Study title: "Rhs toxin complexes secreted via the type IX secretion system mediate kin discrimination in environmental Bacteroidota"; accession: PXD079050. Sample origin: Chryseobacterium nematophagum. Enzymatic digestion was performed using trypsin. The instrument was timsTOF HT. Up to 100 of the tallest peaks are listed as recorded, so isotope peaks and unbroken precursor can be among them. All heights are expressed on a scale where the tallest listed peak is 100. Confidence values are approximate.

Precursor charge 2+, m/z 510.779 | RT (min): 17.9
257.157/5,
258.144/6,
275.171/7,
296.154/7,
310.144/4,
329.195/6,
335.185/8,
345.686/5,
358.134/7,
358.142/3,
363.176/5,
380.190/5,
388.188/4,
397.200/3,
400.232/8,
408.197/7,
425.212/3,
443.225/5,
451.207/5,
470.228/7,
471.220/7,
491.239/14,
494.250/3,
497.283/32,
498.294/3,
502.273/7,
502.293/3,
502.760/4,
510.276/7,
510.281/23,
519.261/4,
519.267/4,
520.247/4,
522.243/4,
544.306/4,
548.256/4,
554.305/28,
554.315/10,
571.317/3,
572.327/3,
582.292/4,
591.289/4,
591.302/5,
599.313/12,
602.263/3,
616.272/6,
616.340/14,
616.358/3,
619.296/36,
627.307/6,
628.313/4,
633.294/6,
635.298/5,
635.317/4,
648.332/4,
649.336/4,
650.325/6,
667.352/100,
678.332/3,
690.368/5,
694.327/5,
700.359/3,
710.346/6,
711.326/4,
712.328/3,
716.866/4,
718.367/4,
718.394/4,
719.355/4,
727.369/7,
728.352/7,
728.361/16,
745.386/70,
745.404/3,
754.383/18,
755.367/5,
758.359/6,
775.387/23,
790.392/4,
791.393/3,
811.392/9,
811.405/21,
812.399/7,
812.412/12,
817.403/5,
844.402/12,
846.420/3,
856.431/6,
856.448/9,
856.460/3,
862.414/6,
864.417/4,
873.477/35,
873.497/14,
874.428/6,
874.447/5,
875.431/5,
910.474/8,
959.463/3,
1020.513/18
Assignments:
| m/z | ion |
|---|---|
| 275.171 | y2 +QK |
| 502.293 | y4 +NI |
| 616.340 | y5 +N |
| 745.386 | y6 +E |
| 873.477 | y7 +K |
| 519.261 | b4 |
| 633.294 | b5 +N |
| 874.447 | b7 +IQ |
| 258.144 | y2-NH3 |
| 599.313 | y5-NH3 |
| 727.369 | y6-H2O |
| 728.352 | y6-NH3 |
| 856.448 | y7-NH3 |
| 388.188 | b3-NH3 |
| 616.272 | b5-NH3 |
| 728.361 | b6-H2O |
| 856.431 | b7-H2O |
| 502.273 | precursor-NH3++ |
| 358.134 | internal ENN |
| 471.220 | internal ENNI |
Proposed peptide: FKENNIQK - 99%
Chemical formula: C45H73N13O14 | Theoretical neutral mass: 1019.5400 Da | Explained intensity: 26% | Bond coverage: 7 of 7 | Protein match: Arginine--tRNA ligase (argS, A0A3M7TKI0) | Protein positions: 337-344 | Observed mass: 1019.543 Da